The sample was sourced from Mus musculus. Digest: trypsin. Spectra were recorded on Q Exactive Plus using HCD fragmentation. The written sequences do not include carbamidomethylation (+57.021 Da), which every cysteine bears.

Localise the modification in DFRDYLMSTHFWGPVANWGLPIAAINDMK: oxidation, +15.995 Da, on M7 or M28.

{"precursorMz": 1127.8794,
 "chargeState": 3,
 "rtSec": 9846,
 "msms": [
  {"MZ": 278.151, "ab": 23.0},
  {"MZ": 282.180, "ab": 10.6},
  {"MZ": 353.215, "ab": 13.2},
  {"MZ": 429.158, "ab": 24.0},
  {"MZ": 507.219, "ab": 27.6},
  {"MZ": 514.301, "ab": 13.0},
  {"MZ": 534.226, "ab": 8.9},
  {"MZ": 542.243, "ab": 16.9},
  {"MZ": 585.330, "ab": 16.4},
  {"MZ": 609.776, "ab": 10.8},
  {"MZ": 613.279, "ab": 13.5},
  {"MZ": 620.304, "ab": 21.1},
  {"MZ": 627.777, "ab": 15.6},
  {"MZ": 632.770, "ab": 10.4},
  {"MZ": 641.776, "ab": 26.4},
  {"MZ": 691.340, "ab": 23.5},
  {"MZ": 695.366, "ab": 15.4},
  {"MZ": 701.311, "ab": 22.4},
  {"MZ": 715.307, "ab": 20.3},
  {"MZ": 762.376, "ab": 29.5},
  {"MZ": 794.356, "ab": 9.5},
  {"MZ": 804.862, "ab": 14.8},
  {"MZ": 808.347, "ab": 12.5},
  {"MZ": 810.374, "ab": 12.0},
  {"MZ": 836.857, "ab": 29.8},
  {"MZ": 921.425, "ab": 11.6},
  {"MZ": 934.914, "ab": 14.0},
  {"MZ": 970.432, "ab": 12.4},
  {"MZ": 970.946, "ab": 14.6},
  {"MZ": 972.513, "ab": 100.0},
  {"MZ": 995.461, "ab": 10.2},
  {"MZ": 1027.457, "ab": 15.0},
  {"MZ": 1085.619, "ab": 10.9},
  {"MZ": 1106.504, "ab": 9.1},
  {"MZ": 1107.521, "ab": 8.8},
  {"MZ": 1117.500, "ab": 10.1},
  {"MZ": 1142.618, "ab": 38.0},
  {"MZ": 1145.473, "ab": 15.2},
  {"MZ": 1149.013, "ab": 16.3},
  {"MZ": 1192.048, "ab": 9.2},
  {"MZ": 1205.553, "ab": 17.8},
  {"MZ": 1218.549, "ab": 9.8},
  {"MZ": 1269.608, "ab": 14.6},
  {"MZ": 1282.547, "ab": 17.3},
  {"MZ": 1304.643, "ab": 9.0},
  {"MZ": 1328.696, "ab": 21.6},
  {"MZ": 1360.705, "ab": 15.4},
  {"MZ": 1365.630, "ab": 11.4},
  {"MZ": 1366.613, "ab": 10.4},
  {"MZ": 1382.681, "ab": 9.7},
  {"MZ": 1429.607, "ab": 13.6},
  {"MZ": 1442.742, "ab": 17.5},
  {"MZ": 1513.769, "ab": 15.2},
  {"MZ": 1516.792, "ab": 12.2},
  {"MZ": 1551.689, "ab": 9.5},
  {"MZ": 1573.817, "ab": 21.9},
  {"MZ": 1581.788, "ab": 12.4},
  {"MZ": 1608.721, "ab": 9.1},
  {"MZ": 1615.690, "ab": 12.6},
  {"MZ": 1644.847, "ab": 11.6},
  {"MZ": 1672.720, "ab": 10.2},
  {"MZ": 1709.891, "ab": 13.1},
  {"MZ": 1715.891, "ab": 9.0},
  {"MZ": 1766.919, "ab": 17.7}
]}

The site is M7: DFRDYLM[Oxidation]STHFWGPVANWGLPIAAINDMK. For b13++ at 836.857, y9 at 972.513 and y11 at 1142.618, M7 gives a match and placement on M28 gives none.

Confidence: 99%
Marked peaks: y2 = 278.151, int(PIA) = 282.180, int(PIAA) = 353.215, y4 = 507.219, b4 = 534.226, y5 = 620.304, b10-H2O++ = 632.770, b10++ = 641.776, y6 = 691.340, b11++ = 715.307, y7 = 762.376, b12++ = 808.347, b6 = 810.374, b13++ = 836.857, b15++ = 934.914, b16++ = 970.432, y9 = 972.513, b17++ = 1027.457, y11 = 1142.618, b9 = 1145.473, b19++ = 1149.013, b20++ = 1205.553, b10-CH4SO = 1218.549, b10 = 1282.547, y12 = 1328.696, b11 = 1429.607, y13 = 1442.742, y14 = 1513.769, b12-CH4SO = 1551.689, b13-CH4SO = 1608.721, b12 = 1615.690, b13 = 1672.720, y16 = 1709.891, y17 = 1766.919